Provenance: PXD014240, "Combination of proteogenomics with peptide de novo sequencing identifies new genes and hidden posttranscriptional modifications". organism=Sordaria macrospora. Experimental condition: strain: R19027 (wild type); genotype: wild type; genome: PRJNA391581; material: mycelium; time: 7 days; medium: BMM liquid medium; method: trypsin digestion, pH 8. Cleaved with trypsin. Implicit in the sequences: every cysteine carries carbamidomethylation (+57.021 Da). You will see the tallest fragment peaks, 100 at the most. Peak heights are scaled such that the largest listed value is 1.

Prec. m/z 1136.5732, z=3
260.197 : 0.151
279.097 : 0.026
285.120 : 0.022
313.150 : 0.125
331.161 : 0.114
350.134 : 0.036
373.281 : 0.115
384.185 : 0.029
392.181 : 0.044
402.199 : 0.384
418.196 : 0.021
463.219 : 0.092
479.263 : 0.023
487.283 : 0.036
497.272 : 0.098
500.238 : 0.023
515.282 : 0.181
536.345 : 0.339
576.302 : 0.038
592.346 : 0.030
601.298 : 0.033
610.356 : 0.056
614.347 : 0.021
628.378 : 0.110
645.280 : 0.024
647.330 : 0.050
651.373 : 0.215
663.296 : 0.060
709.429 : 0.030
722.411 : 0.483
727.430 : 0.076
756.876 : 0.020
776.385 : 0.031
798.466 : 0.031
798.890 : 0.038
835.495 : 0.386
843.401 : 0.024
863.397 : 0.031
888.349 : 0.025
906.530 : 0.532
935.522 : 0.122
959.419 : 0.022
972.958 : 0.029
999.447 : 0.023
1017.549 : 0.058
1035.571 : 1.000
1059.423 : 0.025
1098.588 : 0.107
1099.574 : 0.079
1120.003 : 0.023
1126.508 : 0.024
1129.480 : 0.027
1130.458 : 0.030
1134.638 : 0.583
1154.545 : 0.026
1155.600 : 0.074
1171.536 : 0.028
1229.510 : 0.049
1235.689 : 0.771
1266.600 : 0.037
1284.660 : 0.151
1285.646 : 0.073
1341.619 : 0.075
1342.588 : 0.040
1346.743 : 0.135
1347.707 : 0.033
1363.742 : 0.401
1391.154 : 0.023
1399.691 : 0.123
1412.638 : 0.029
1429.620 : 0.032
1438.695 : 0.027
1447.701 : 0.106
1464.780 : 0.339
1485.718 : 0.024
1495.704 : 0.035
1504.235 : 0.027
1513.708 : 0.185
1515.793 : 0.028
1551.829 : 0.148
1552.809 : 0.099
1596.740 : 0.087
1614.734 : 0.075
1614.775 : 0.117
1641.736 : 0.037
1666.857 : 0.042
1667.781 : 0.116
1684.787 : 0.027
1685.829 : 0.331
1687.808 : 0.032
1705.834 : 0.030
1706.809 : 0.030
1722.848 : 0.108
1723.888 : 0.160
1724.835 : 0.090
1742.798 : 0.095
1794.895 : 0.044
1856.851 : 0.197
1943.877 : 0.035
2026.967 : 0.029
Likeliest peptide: TTQAILVAHYGEN[+0.9840]NTAGNSTQTVEALADYLIK (moderate) or TTQAILVAHYGENNTAGN[+0.9840]STQTVEALADYLIK (very weak) or TTQAILVAHYGENN[+0.9840]TAGNSTQTVEALADYLIK (very weak)
These differ only in where the modification sits.
Protein's organism: Sordaria macrospora; Precursor neutral mass: 3406.698 Da
Peak labels (top candidate): 260.197 y2 | 279.097 int. DY | 313.150 b3-H2O | 331.161 b3 | 350.134 int. YGE | 373.281 y3 | 384.185 b4-H2O | 392.181 int. DYL | 402.199 b4 | 418.196 int. STQT | 463.219 int. LADY | 497.272 b5-H2O | 515.282 b5 | 536.345 y4 | 610.356 b6-H2O | 628.378 b6 | 651.373 y5 | 709.429 b7-H2O | 722.411 y6 | 727.430 b7 | 798.466 b8 | 798.890 b15-H2O++ | 835.495 y7 | 843.401 b16++ | 863.397 b17-NH3++ | 906.530 y8 | 935.522 b9 | 1017.549 y9-H2O | 1035.571 y9 | 1098.588 b10 | 1134.638 y10 | 1155.600 b11 | 1235.689 y11 | 1284.660 b12 | 1346.743 y12-NH3 | 1363.742 y12 | 1399.691 b13 | 1438.695 y27-NH3++ | 1464.780 y13 | 1495.704 b14-H2O | 1513.708 b14 | 1551.829 y14 | 1596.740 b15-H2O | 1614.775 b15 | 1667.781 b16-H2O | 1685.829 b16 | 1705.834 y16-NH3 | 1724.835 b17-H2O | 1856.851 b18 | 1943.877 b19 | 2026.967 b20-H2O